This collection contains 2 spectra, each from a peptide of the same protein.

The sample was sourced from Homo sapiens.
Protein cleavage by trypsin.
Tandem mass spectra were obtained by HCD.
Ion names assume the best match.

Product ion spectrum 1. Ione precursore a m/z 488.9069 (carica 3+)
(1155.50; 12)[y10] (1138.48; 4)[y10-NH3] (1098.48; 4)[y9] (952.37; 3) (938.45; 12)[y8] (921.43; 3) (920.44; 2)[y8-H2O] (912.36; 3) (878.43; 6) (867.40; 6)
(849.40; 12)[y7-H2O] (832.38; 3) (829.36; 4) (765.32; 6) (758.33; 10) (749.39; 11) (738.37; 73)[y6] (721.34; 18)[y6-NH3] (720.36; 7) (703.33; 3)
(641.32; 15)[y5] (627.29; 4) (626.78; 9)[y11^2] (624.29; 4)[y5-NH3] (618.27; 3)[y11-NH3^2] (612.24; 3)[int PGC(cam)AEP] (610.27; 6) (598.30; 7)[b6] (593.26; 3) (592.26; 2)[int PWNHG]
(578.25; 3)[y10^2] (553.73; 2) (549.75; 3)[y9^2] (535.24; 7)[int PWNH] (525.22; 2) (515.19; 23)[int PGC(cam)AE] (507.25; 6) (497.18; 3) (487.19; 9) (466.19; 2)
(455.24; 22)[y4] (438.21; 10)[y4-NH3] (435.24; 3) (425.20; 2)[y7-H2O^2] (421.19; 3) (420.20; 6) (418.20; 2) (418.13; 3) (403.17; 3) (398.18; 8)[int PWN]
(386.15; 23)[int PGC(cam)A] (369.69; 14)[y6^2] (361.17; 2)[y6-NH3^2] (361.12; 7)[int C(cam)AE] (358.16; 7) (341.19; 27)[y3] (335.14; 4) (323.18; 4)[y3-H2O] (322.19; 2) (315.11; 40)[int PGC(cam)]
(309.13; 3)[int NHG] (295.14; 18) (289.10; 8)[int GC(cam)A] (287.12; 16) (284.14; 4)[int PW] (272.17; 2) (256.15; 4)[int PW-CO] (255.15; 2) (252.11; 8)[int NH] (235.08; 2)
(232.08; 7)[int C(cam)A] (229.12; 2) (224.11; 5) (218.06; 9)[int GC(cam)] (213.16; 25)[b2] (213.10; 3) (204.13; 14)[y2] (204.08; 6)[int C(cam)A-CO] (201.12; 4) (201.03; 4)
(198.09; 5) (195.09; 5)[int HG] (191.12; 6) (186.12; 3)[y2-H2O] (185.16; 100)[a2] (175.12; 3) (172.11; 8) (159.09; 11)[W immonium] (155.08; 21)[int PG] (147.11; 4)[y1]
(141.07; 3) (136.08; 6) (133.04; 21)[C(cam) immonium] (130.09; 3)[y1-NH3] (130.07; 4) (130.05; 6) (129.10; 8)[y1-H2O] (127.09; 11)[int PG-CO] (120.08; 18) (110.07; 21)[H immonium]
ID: VLPGC(cam)AEPWNHGK (99%)

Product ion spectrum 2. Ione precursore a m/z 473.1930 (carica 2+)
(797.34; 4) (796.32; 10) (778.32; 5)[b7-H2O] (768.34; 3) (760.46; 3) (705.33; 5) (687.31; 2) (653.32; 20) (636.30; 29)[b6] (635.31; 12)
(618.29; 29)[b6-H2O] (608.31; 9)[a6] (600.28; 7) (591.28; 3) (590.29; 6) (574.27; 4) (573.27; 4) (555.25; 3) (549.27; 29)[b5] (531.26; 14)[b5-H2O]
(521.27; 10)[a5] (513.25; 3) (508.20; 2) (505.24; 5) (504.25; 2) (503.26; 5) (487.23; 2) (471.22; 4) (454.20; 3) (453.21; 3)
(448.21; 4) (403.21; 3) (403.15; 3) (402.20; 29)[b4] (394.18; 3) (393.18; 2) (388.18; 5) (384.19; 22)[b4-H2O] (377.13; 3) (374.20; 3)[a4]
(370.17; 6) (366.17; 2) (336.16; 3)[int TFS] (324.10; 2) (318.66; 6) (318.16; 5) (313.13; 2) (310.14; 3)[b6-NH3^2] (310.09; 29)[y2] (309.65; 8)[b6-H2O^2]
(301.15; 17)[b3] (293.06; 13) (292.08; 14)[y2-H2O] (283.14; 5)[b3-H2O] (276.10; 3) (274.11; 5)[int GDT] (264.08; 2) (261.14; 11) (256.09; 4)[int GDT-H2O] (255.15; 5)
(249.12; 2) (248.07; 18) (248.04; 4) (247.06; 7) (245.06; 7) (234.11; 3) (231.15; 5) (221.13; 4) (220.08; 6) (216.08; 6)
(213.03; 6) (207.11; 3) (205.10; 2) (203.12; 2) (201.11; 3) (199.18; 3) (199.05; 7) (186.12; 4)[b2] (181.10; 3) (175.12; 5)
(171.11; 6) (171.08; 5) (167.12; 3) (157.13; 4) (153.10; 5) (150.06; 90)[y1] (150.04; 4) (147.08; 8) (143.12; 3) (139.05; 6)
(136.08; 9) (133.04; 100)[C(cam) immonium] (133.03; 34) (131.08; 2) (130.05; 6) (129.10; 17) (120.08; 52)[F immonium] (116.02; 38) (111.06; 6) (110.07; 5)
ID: KGDTFSC(cam)M (99%)

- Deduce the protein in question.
  Immunoglobulin heavy constant alpha 1 (IGHA1, P01876).

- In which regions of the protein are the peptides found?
  VLPGCAEPWNHGK (188-200), KGDTFSCM (307-314).

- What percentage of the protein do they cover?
  Coverage by residue: 21 of 398 (5%).